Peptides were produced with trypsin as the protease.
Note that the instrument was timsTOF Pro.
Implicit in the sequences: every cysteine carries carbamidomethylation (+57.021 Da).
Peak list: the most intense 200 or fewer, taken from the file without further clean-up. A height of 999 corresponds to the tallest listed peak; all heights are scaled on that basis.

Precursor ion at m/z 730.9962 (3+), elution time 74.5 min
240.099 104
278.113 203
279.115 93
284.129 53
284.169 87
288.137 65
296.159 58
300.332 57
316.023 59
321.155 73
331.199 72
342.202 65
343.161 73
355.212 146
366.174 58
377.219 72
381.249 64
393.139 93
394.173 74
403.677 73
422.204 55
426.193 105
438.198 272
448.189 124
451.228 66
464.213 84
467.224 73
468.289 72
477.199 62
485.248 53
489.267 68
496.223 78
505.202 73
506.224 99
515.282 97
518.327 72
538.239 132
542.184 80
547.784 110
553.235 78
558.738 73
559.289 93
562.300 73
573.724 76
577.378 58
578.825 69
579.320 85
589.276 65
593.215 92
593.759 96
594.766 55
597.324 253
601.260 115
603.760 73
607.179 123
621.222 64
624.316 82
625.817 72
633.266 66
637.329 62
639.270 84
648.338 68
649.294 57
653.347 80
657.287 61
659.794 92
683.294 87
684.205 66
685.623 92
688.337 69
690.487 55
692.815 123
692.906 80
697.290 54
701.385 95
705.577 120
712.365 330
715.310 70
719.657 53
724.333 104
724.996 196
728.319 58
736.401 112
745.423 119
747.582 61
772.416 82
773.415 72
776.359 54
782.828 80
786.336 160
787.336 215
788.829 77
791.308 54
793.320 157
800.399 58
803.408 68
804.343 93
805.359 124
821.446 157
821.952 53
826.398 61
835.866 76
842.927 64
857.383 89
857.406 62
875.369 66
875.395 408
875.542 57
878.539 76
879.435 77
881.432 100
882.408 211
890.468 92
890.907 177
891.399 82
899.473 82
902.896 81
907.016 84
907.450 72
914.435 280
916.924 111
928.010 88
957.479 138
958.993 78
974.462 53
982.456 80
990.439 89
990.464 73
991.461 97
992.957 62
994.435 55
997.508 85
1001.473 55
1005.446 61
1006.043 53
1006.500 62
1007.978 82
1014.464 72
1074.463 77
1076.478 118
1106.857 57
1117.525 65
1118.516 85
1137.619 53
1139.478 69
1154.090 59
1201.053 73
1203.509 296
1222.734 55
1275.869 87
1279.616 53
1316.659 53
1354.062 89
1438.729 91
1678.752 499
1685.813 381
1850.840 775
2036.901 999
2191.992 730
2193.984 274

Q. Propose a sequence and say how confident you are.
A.
* GPGEATGSFALECAMDELAHK (confidence 99%)

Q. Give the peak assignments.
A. 284.169 (y2) | 355.212 (y3) | 394.173 (b5-18) | 422.204 (y7^2) | 451.228 (int. ELAH) | 468.289 (y4) | 579.320 (y5-18) | 597.324 (y5) | 639.270 (b8-18) | 657.287 (b8) | 712.365 (y6) | 724.996 (precursor-18^3) | 776.359 (a9) | 786.336 (b9-18) | 804.343 (b9) | 857.383 (b10-18) | 875.395 (b10) | 914.435 (y8) | 916.924 (y17-18^2) | 990.439 (y18^2) | 1074.463 (y9) | 1117.525 (b12) | 1203.509 (y10) | 1678.752 (y15) | 1850.840 (y17) | 2036.901 (y19)

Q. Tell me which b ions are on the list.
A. b8, b9, b10 and b12.

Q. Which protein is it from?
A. Xanthine dehydrogenase, molybdenum binding subunit apoprotein (Fjoh_4200, A5FC64), residues 343 to 363.

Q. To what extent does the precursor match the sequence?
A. With a calculated m/z of 730.9980, the error comes to -2.5 ppm.